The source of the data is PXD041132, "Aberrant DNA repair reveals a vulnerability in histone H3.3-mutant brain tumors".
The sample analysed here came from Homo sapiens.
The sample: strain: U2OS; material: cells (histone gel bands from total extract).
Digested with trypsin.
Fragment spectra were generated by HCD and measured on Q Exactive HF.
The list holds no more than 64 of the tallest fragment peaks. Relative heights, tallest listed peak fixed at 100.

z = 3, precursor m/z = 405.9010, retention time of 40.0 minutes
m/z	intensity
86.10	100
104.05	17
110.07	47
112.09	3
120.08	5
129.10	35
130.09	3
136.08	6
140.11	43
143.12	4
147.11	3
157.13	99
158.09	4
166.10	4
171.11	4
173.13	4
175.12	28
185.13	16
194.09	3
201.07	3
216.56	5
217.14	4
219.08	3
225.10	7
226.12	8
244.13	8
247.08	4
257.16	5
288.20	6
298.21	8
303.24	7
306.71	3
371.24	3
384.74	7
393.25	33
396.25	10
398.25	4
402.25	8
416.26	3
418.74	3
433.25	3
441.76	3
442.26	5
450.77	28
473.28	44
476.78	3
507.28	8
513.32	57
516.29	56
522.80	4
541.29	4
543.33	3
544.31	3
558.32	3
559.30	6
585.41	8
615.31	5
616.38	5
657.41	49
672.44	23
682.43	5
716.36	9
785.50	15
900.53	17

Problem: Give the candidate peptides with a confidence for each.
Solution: AIMDKK[+56.0262]ANIR (fairly high)

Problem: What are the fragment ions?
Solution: 86.10: immonium L/I, 104.05: immonium M, 112.09: immonium R-NH3, 157.13: a2, 158.09: y1-NH3, 175.12: y1, 185.13: b2, 219.08: int MD-CO, 244.13: int DK, 247.08: int MD, 288.20: y2, 384.74: y6-NH3++, 393.25: y6++, 402.25: y3, 441.76: y7-H2O++, 442.26: y7-NH3++, 450.77: y7++, 473.28: y4, 507.28: y8-H2O++, 516.29: y8++, 541.29: b5-H2O, 559.30: b5, 657.41: y5, 785.50: y6, 900.53: y7